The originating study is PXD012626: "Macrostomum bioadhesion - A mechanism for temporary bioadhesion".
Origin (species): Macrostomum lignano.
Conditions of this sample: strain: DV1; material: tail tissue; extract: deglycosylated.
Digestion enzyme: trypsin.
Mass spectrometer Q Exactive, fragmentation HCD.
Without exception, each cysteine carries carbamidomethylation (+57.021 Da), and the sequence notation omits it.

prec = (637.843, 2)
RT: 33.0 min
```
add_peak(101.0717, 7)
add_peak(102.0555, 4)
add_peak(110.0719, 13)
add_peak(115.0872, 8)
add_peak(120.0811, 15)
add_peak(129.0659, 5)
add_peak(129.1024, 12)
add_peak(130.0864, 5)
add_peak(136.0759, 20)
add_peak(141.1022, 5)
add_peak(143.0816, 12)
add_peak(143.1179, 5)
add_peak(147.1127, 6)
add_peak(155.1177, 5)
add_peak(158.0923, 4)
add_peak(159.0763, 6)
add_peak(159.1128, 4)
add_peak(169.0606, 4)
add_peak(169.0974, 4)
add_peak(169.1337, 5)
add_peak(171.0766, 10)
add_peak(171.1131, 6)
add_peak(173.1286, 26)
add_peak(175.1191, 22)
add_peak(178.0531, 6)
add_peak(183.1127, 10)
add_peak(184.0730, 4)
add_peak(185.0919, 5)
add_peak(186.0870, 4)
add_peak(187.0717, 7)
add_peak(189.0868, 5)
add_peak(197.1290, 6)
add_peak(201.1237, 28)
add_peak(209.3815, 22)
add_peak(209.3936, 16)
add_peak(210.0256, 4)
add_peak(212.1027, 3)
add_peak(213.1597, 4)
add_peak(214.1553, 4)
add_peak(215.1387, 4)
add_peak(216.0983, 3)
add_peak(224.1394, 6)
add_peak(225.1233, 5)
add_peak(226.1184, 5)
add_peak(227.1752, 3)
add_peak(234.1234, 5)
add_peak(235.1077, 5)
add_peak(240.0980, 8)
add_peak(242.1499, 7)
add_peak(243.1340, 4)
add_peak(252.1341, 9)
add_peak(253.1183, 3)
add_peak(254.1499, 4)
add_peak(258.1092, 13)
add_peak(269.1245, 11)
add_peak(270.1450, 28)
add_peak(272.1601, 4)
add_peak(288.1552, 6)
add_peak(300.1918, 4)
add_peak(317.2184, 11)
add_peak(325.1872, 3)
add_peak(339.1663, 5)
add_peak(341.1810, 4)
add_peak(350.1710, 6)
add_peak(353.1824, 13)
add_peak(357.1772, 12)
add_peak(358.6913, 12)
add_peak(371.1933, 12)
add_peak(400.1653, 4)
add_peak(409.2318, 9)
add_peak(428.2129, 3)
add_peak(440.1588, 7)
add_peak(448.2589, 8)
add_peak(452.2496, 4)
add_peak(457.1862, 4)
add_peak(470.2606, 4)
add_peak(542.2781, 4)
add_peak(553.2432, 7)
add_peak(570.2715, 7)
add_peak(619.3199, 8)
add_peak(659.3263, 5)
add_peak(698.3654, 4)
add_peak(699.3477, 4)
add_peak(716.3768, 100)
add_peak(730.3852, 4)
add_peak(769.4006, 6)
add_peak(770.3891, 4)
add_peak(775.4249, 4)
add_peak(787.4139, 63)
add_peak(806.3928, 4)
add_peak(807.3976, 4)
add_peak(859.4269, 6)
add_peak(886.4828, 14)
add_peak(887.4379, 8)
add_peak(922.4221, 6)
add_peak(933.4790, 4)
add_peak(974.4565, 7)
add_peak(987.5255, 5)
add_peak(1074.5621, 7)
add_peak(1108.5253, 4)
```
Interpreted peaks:
147.1127,y1 +K
317.2184,y3 +GL
448.2589,y4 +M
619.3199,y6 +GN
716.3768,y7 +P
358.6913,y7 2+
787.4139,y8 +A
886.4828,y9 +V
987.5255,y10 +T
1074.5621,y11 +S
201.1237,b2 +LS
288.1552,b3 +S
129.1024,y1-H2O
130.0864,y1-NH3
300.1918,y3-NH3
699.3477,y7-NH3
770.3891,y8-NH3
183.1127,b2-H2O
270.1450,b3-H2O
371.1933,b4-H2O
470.2606,b5-H2O
173.1286,a2
141.1022,internal AP-CO
143.1179,internal VA-CO
169.0974,internal AP
171.0766,internal ST-H2O
171.1131,internal VA
189.0868,internal ST
226.1184,internal APG
254.1499,internal TVA-H2O
269.1245,internal PGN
272.1601,internal TVA
325.1872,internal VAPG
400.1653,internal PGNM
457.1862,internal PGNMG
570.2715,internal PGNMGL
Best candidate: LSSTVAPGNMGLK
Probability correct: 99%
PTMs: none | Calculated monoisotopic mass: 1273.6700 Da | Bonds covered: 9 of 12 | Observed mass: 1273.671 Da
Probably co-isolated: AAVGQSGSAASVDFSYPHR (3+, m/z 636.31): b2 143.0816, y1 175.1191, b3 242.1499, y3 409.2318, y5 659.3263, y6 806.3928